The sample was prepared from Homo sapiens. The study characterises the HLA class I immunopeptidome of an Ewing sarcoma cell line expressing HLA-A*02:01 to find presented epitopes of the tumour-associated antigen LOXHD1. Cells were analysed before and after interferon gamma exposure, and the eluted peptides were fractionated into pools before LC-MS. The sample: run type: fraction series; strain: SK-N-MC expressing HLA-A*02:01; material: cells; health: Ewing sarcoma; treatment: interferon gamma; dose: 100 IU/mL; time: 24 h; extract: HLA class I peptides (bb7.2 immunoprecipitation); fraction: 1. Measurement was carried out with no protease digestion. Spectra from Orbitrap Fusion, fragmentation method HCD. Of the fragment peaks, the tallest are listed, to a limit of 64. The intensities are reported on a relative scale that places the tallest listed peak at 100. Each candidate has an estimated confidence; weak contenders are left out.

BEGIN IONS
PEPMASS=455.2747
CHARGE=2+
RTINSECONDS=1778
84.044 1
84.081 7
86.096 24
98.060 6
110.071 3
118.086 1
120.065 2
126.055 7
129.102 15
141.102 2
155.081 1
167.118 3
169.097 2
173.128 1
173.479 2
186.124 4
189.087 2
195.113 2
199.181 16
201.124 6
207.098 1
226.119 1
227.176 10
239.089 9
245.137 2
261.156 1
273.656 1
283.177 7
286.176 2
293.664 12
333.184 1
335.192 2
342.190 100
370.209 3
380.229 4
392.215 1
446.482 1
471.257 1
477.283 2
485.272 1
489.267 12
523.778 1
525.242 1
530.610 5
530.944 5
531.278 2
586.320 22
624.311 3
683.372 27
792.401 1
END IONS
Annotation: 120.065 (y1) | 207.098 (y2) | 335.192 (y3) | 392.215 (y4) | 489.267 (y5) | 245.137 (y5(2+)) | 586.320 (y6) | 293.664 (y6(2+)) | 683.372 (y7) | 342.190 (y7(2+)) | 227.176 (b2) | 189.087 (y2-H2O) | 471.257 (y5-H2O) | 333.184 (y7-H2O(2+)) | 199.181 (a2) | 155.081 (internal PG) | 167.118 (internal PP-CO) | 186.124 (internal GK) | 195.113 (internal PP) | 283.177 (internal PGK) | 370.209 (internal PGKS) | 380.229 (internal PPGK) | 477.283 (internal PPPGK) | 84.081 (K-NH3 immonium) | 86.096 (L/I immonium)
Best match: LLPPPGKST
Assignment confidence: confident, 99%
Alternatives: nothing close
Mods: none | Molecular formula: C42H72N10O12 | Monoisotopic mass: 908.5331 Da | Explained intensity: 77% | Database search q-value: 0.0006 | Neutral mass: 908.535 Da | Order not shown by the fragments: none